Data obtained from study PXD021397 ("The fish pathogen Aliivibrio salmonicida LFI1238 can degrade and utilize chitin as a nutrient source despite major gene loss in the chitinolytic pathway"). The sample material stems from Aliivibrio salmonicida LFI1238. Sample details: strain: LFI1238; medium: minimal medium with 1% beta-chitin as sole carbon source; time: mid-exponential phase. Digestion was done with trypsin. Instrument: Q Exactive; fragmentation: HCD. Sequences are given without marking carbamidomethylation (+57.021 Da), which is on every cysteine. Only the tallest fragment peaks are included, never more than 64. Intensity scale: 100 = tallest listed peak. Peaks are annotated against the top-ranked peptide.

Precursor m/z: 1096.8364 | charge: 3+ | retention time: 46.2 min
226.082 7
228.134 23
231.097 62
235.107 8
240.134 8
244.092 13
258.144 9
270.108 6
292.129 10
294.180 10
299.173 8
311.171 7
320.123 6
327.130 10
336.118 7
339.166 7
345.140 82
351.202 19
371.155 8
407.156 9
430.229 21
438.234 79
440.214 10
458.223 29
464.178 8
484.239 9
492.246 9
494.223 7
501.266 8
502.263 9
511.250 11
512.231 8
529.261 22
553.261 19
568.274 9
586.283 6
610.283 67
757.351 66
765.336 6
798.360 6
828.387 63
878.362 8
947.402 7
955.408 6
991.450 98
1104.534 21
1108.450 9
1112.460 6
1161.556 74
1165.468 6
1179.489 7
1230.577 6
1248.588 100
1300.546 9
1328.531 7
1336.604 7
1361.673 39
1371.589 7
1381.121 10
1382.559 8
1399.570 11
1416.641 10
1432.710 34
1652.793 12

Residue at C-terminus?
Residue: lysine (K).

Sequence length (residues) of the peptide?
31 residues.

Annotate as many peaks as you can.
m/z 294.180: y2 +FK
m/z 351.202: y3 +G
m/z 438.234: y4 +S
m/z 553.261: y5 +D
m/z 610.283: y6 +G
m/z 757.351: y7 +F
m/z 828.387: y8 +A
m/z 991.450: y9 +Y
m/z 1104.534: y10 +I
m/z 1161.556: y11 +G
m/z 1248.588: y12 +S
m/z 1361.673: y13 +L
m/z 1432.710: y14 +A
m/z 1652.793: y16 +GY
m/z 231.097: b2 +TE
m/z 345.140: b3 +N
m/z 458.223: b4 +L
m/z 529.261: b5 +A
m/z 586.283: b6 +G
m/z 1336.604: b12
m/z 1230.577: y12-H2O
m/z 327.130: b3-H2O
m/z 440.214: b4-H2O
m/z 511.250: b5-H2O
m/z 512.231: b5-NH3
m/z 568.274: b6-H2O
m/z 798.360: b8-H2O
m/z 955.408: b18-H2O 2+
m/z 430.229: a4
m/z 501.266: a5
m/z 226.082: int EN-H2O
m/z 228.134: int NL
m/z 235.107: int YA
m/z 240.134: int LSG-H2O
m/z 244.092: int EN
m/z 258.144: int LSG
m/z 292.129: int GYA
m/z 299.173: int NLA
m/z 320.123: int FGD
m/z 336.118: int DGY
m/z 407.156: int DGYA
m/z 464.178: int QDGY

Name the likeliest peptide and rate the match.
TENLAGTEYKDNGQDGYALSGIYAFGDSGFK (near certain, 99%)

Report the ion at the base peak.
m/z: 1248.588 | Ion: y12 | Description: the last 12 residues (SGIYAFGDSGFK), charge 1+